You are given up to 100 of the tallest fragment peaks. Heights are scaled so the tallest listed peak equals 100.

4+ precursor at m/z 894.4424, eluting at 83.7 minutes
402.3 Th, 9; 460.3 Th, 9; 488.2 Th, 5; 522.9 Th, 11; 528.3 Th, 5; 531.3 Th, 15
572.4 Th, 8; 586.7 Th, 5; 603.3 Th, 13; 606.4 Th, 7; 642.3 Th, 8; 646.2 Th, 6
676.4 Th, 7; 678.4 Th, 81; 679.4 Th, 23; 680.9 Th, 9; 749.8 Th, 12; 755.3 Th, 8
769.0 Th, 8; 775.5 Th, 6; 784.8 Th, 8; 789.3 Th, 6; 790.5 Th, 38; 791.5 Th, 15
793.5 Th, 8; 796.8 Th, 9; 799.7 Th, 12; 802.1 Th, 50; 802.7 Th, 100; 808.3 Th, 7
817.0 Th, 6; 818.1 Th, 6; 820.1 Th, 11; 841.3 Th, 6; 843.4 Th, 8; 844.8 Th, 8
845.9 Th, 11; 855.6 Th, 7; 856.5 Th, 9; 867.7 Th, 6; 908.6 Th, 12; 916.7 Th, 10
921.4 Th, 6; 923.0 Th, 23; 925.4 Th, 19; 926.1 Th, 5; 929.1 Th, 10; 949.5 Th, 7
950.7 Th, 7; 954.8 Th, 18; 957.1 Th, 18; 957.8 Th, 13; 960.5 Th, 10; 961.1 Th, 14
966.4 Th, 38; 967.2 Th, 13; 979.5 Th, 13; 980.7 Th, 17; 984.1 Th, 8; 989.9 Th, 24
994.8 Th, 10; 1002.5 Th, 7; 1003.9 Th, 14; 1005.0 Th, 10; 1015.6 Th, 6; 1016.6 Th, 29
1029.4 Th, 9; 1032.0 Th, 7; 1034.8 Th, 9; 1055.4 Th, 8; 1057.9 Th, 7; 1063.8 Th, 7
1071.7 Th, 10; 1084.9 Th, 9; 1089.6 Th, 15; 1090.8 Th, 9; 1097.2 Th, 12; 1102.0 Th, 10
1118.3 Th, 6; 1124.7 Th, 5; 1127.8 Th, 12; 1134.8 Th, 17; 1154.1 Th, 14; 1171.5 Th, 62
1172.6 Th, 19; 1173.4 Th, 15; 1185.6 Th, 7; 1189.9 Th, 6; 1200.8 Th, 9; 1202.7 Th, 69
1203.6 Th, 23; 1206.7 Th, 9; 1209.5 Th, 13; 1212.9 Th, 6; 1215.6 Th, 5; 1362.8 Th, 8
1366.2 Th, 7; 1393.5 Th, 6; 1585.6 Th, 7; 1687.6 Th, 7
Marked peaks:
531.3  y5
678.4  y6 +F
979.5  y9 +STL
867.7  y16 2+
925.4  y17 2+ +N[+0.9840]
989.9  y18 2+ +E
1089.6  y20 2+ +SI
1154.1  y21 2+ +E
1202.7  y22 2+ +P
802.1  y22 3+
402.3  b3 +LKC[+57.0215]
841.3  b7
1171.5  b10 +C[+57.0215]GI
799.7  b14 2+
921.4  b16 2+ +EN[+0.9840]
1185.6  b21 2+
929.1  b25 3+
966.4  b26 3+ +L
1034.8  b28 3+ +FG
790.5  b14-H2O 2+ or b21 3+
679.4  y6 isotope
1172.6  b10 isotope
Proposed peptide: LKC[+57.0215]QPVDC[+57.0215]GIPESIEN[+0.9840]GKVEDPESTLFGSVIR (confidence 90%)
PTMs: carbamidomethylation on C3, carbamidomethylation on C8 and deamidation on N16; Calculated mass: 3573.7331 Da; Error: +2.1 ppm; Share of listed intensity explained: 39%; Bonds covered: 14 of 31; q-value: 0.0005; Protein's organism: Homo sapiens; Order taken from the database: L1-C3, Q4-D7, C8-I10, S13-I14, G17-D21, P22-E23, S24-T25, S29-R32

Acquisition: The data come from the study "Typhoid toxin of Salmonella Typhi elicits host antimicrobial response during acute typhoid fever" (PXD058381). Sample: Homo sapiens. The sample: material: blood plasma, immunodepleted of 14 abundant proteins. The protein sample was treated with trypsin for digestion. The instrument in this experiment was LTQ Orbitrap Elite; ions were fragmented by CID. MS2 resolution: low (0.5 m/z tolerance).